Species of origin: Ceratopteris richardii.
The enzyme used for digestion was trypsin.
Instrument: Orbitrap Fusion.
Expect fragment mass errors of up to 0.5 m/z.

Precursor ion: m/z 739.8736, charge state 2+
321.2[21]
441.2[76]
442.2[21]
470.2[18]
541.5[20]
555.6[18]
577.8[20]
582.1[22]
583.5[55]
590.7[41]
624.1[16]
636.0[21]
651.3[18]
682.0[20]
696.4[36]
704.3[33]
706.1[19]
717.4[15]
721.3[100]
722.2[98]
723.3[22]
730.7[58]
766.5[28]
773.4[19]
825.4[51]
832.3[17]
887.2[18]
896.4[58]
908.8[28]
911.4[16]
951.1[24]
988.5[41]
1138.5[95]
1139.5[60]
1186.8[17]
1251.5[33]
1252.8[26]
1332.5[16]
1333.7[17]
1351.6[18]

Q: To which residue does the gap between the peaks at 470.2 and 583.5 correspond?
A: Gap 113.3: leucine or isoleucine (L/I), residue mass 113.1.

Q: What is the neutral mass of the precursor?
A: 1477.733 Da, i.e. (m/z − 1.00728) × 2.

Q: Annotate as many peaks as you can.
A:
470.2 b4
583.5 b5
696.4 y5
730.7 precursor-18^2+
766.5 b7-17
825.4 y6
896.4 y7
911.4 b8
1138.5 y9
1139.5 y9 isotope
1251.5 y10

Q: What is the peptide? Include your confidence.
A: NLIELAEQEYEK
Estimated confidence: confident

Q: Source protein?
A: Uncharacterized protein (KP509_21G040000, A0A8T2SCQ5), residues 417 to 428.

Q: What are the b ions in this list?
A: b4, b5 and b8.

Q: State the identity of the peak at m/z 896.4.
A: The peak at m/z 896.4 belongs to y7, i.e. the last 7 residues (AEQEYEK), charge 1+.